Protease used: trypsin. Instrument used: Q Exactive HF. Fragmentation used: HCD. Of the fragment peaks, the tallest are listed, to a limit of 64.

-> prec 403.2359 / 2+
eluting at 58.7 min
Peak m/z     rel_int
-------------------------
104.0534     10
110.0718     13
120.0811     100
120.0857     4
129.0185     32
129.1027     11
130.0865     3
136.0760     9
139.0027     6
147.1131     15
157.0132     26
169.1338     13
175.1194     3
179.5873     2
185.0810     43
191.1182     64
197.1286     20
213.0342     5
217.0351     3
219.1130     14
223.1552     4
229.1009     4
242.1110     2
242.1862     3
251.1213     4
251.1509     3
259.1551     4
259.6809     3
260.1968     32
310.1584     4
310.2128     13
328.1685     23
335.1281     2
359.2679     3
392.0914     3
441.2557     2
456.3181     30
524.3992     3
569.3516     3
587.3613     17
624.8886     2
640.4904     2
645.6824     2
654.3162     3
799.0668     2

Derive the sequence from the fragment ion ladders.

Taking the precursor at m/z 403.2359 with its charge of 2+, we get a neutral mass of 804.457 Da.

Start at 19.018 (water plus a proton) and follow the y series from the C-terminus:
y1 147.1131: +128.0953 = K
y2 260.1968: +113.0837 = L/I
y3 359.2679: +99.0711 = V
y4 456.3181: +97.0502 = P
y5 587.3613: +131.0432 = M
Last y ion to whole peptide (MH+): 218.10 = a gap that could be A + F

These steps get as far as (218.10 Da)MPVLK, leaving the gaps open. L = Leu or Ile.

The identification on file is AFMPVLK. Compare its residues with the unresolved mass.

218.10 Da is AF, whose residues add up to 218.106.
Total: 804.457 Da calculated, 804.457 Da from the precursor.

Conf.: very high, 99%
Fragment assignments:
* 120.0811 = Imm-F
* 191.1182 = a2
* 260.1968 = y2
* 456.3181 = y4
* 328.1685 = internal MPV
* 197.1286 = internal PV
* 587.3613 = y5
* 147.1131 = y1
* 219.1130 = b2
* 310.2128 = internal PVL
* 169.1338 = internal PV-CO
* 129.1027 = y1-H2O
* 104.0534 = Imm-M
* 229.1009 = internal MP
* 359.2679 = y3
* 130.0865 = y1-NH3
* 242.1862 = y2-H2O
* 441.2557 = internal MPVL